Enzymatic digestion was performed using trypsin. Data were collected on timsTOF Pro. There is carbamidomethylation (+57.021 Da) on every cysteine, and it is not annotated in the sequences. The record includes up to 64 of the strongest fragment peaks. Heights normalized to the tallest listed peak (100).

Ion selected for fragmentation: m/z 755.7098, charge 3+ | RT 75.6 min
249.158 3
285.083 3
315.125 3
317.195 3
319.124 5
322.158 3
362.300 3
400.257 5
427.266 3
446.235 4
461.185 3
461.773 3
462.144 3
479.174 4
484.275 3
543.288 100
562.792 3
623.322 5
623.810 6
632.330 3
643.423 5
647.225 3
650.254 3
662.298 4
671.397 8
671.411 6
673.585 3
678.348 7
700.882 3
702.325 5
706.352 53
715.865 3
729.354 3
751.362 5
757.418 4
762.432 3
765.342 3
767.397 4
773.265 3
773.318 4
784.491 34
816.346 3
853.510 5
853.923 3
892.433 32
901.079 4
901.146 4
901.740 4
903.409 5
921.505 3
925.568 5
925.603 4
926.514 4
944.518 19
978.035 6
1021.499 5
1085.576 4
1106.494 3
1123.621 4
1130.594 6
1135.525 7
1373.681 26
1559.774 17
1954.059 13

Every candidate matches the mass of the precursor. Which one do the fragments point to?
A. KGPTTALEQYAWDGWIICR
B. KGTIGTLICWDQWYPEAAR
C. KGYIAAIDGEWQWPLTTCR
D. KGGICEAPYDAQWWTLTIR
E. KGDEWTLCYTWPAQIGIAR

B

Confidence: firm, 99%
What each peak is:
317.195 y3 +AAR
446.235 y4 +E
543.288 y5 +P
706.352 y6 +Y
892.433 y7 +W
1135.525 y9 +DQ
400.257 b4
671.411 b7 +GTL
784.491 b8 +I
944.518 b9 +C
1130.594 b10 +W
623.322 b11^2 +D
1373.681 b12 +Q
1559.774 b13 +W
926.514 b9-18
678.348 b12-18^2
462.144 int. CWD